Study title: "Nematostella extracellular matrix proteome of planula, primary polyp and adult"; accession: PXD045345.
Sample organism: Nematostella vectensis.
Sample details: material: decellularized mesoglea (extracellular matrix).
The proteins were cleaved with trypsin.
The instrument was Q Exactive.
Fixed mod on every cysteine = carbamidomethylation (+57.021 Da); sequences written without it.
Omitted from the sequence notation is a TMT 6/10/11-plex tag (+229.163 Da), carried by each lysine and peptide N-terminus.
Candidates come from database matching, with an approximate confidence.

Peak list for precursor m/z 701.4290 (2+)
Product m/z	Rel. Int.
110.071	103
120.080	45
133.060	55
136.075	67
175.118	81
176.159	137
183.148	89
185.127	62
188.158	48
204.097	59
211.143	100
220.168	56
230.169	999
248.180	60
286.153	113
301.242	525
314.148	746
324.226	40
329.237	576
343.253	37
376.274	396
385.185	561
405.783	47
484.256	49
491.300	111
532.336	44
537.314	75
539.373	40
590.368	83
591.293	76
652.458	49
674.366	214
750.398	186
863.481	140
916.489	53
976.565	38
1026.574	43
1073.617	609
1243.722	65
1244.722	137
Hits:
#1 VPLLCVDK - 99%
Modifications: only the fixed ones; Formula: C58[13C]8H114N12[15N]2O16S; Theoretical neutral mass: 1400.8467 Da; Precursor mass error: -2.3 ppm; Cleavages seen: 7 of 7; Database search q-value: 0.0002; Protein: Nucleoporin Nup43 (NEMVEDRAFT_v1g235867, A7SRW2); Residues: 219-226; Taxon: Nematostella vectensis; Residues the ladder does not order: none
Interpreted peaks: 376.274 (y1 +K), 491.300 (y2 +D), 590.368 (y3 +V), 750.398 (y4 +C), 863.481 (y5 +L), 976.565 (y6 +L), 1073.617 (y7 +P), 537.314 (y7++), 329.237 (b1 +V), 539.373 (b3 +PL), 652.458 (b4 +L), 1026.574 (b7 +CVD), 301.242 (a1), 183.148 (internal-PL-CO), 211.143 (internal-PL), 324.226 (internal-PLL), 484.256 (internal-PLLC), 230.169 (whole tag)